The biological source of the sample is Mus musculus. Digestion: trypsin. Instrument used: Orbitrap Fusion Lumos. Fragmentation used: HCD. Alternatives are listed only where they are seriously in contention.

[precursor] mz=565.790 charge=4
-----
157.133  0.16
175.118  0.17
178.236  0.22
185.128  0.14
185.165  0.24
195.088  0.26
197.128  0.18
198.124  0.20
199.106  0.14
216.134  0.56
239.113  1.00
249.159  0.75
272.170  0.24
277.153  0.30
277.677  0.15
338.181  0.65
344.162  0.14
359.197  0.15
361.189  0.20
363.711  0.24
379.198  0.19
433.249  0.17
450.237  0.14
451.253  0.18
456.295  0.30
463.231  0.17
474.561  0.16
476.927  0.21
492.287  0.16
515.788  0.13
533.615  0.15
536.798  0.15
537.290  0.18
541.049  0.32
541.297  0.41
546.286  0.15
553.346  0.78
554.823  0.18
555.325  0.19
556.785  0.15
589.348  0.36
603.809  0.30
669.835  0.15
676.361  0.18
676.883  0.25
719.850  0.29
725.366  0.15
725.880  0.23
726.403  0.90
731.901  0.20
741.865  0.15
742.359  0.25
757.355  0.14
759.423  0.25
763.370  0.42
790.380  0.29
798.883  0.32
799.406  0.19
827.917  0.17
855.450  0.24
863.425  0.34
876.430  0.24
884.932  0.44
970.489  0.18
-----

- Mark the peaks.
  y1 +R (175.12); y2 +P (272.17); y5 +GFL (589.35); y6 +H (726.40); y6^2 (363.71); y9^2 +HAR[+0.9840] (546.29); y10^2 +D (603.81); y12^2 +TM (719.85); y13^2 +S (763.37); y14^2 +A (798.88); y16^2 +AT (884.93); b2 +SK (216.13); b3 +Y (379.20); b4 +L (492.29); y14-NH3^2 (790.38); y16-NH3^2 (876.43); b2-H2O (198.12); b2-NH3 (199.11); b3-H2O (361.19); b7-H2O^2 (359.20)

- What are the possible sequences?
  SKYLATASTMDHAR[+0.9840]HGFLPR
Match probability: 90%

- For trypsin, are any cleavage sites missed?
  1 in total, after K2.

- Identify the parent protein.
  Myelin basic protein (Mbp, P04370), residues 144 to 163.

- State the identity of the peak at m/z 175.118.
  m/z 175.118 is labelled y1, which refers to the last residue (R), charge 1+.